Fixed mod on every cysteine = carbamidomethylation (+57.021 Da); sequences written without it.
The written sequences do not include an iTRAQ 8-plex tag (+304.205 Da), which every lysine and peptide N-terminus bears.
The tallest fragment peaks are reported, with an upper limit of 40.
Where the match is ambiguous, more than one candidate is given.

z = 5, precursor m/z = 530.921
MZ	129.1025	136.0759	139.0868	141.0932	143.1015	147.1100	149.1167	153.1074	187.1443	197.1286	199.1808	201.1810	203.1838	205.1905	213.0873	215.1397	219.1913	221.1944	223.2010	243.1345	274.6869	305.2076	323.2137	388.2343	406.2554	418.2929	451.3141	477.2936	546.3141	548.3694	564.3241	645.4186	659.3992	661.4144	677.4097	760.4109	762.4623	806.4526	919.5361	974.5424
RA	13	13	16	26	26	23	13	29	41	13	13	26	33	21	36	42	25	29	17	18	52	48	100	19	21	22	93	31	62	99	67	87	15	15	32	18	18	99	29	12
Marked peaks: 451.3141: y1 | 548.3694: y2 | 274.6869: y2²⁺ | 645.4186: y3 | 323.2137: y3²⁺ | 406.2554: b1 | 477.2936: b2 | 564.3241: b3 | 677.4097: b4 | 806.4526: b5 | 919.5361: b6 | 546.3141: b3-H2O | 659.3992: b4-H2O | 213.0873: PD internal | 661.4144: LDK internal | 760.4109: DKPD internal | 762.4623: TLDK internal | 305.2076: intact tag
Possible sequences:
1) TASIEIITLDKPDPPK (prob. 99%)
Modifications: only the fixed ones; Theoretical neutral mass: 2649.5721 Da; Backbone bonds with an ion: 9 of 15; Measured neutral mass: 2649.569 Da; Residues whose order the peaks leave open: I7-D13

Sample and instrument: The specimen is from Sus scrofa domesticus. The sample: run type: fraction series; strain: Duroc x Landrace x Large White crossbred; material: longissimus dorsi skeletal muscle; multiplexed diets: control (1.31% lysine), lysine deficiency (0.83% lysine), lysine rescue, pooled reference; fraction: 14. The digestion used trypsin. Instrument used: Orbitrap Fusion. Fragmentation used: HCD.